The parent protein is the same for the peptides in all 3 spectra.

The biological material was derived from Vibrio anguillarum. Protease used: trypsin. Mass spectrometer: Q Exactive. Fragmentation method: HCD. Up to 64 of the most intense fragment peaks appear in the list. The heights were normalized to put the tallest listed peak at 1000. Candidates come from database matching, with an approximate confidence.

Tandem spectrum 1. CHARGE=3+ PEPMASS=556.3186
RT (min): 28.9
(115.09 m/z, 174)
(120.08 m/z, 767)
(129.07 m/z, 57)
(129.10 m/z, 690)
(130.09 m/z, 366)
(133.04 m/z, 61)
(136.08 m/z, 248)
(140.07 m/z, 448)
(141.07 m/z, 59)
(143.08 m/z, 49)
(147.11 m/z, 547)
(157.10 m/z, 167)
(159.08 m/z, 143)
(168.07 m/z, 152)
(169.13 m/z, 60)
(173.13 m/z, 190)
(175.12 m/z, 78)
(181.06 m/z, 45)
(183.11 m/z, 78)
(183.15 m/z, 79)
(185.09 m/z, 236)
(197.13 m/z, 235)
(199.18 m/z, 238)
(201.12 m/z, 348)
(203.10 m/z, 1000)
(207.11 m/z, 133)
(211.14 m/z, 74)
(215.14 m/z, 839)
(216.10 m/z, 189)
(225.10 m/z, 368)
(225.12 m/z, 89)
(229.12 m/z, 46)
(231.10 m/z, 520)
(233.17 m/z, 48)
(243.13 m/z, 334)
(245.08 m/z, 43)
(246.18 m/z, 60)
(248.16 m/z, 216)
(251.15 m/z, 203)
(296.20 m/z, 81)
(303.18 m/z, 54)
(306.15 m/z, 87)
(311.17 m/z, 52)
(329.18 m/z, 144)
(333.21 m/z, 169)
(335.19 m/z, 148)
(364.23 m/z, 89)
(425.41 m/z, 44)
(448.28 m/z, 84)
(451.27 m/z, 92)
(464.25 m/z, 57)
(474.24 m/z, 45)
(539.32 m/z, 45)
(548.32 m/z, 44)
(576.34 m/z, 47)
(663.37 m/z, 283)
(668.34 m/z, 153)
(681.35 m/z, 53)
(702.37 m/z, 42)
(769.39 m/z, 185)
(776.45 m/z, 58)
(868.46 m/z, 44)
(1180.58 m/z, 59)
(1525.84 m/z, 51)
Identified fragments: y1-H2O at 129.10, y1-NH3 at 130.09, y1 at 147.11, a2 at 203.10, b2 at 231.10, y2 at 248.16, LSQ-H2O internal at 311.17, LSQ internal at 329.18, y3 at 335.19, LLH internal at 364.23, y4 at 448.28, LLHS internal at 451.27, PLLSQ internal at 539.32, y5 at 576.34, y6 at 663.37, b6 at 681.35, y7 at 776.45
Best match: TELLHSPLLSQLSTK
Confidence in the match: confident

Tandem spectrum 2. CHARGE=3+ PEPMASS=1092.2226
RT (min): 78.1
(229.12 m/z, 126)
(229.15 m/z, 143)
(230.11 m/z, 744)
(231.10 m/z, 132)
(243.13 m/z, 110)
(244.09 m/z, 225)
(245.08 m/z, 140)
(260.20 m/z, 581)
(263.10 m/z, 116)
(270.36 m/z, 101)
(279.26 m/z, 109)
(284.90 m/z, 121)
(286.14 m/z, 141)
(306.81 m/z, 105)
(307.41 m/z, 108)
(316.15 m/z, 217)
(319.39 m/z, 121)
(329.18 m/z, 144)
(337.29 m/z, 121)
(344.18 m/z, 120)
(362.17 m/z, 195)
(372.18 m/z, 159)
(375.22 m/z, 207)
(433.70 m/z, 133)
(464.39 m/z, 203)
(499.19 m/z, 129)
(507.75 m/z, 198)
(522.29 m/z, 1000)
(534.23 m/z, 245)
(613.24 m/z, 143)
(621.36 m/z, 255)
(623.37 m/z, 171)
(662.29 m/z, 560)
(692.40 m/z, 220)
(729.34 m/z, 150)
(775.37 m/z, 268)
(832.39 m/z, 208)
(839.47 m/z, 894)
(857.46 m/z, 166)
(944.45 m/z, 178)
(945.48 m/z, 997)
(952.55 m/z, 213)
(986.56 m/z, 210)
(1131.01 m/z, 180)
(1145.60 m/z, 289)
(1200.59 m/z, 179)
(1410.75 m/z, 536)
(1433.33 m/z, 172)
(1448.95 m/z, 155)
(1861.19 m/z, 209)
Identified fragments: LD internal at 229.12, ET internal at 231.10, LE internal at 243.13, DQ internal at 244.09, DE internal at 245.08, y2 at 260.20, FD internal at 263.10, SLD internal at 316.15, LET internal at 344.18, VFD internal at 362.17, y3 at 375.22, b9-H2O²⁺ at 507.75, y4 at 522.29, b4 at 534.23, y5 at 621.36, b5 at 662.29, y6 at 692.40, b6 at 775.37, b7 at 832.39, y7 at 839.47, b8 at 945.48, y8 at 952.55, b10 at 1145.60, y12 at 1410.75
Best match: RFDDQLGISLDETTTTADLETLFAVFDIK
Confidence in the match: confident

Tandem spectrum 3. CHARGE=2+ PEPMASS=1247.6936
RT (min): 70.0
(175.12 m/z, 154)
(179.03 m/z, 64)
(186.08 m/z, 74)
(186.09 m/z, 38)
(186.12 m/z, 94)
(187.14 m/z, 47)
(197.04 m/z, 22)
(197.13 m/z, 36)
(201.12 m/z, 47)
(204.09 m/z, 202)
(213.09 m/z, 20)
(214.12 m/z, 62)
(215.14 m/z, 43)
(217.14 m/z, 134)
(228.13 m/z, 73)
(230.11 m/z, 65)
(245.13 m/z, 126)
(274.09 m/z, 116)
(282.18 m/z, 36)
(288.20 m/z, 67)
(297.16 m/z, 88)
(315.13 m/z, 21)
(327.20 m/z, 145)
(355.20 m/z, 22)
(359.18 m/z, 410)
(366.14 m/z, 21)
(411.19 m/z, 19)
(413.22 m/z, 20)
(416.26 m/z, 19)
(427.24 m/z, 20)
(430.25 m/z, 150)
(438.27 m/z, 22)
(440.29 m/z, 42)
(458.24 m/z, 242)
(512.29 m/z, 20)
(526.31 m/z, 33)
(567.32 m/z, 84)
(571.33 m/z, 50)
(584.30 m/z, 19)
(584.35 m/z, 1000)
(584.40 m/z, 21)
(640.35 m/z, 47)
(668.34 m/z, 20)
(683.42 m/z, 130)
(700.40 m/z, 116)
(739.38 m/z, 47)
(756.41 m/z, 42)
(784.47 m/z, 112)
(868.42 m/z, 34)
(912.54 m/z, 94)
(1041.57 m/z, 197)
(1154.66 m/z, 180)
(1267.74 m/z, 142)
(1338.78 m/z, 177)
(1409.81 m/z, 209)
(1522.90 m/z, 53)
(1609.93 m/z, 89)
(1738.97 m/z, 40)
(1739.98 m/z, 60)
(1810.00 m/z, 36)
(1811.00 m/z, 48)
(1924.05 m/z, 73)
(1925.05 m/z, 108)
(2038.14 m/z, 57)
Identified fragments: y1 at 175.12, NA internal at 186.09, NV-CO internal at 186.12, VP internal at 197.13, SL internal at 201.12, NV internal at 214.12, a2 at 217.14, LN internal at 228.13, QT internal at 230.11, b2 at 245.13, y2 at 288.20, PAQ internal at 297.16, NAE internal at 315.13, LNV internal at 327.20, b3 at 359.18, y3 at 416.26, a4 at 430.25, LNVI internal at 440.29, b4 at 458.24, y5-NH3 at 567.32, b5 at 571.33, y5 at 584.35, b6-NH3 at 668.34, y6 at 683.42, b7-NH3 at 739.38, b7 at 756.41, y7 at 784.47, b8-NH3 at 868.42, y9 at 1041.57, y10 at 1154.66, y11 at 1267.74, y12 at 1338.78, y13 at 1409.81, y14 at 1522.90, y15 at 1609.93, y16 at 1738.97, y16 13C at 1739.98, y17 at 1810.00, y17 13C at 1811.00, y18 at 1924.05, y18 13C at 1925.05
Best match: MLNVINAESLAALIEQTVPAQIR
Confidence in the match: confident

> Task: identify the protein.
Glycine dehydrogenase (decarboxylating) (gcvP, A0AAW4AYF6).

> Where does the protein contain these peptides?
TELLHSPLLSQLSTK (2-16), MLNVINAESLAALIEQTVPAQIR (34-56), RFDDQLGISLDETTTTADLETLFAVFDIK (418-446).

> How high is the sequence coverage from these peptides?
Coverage = 67/959 residues = 7%.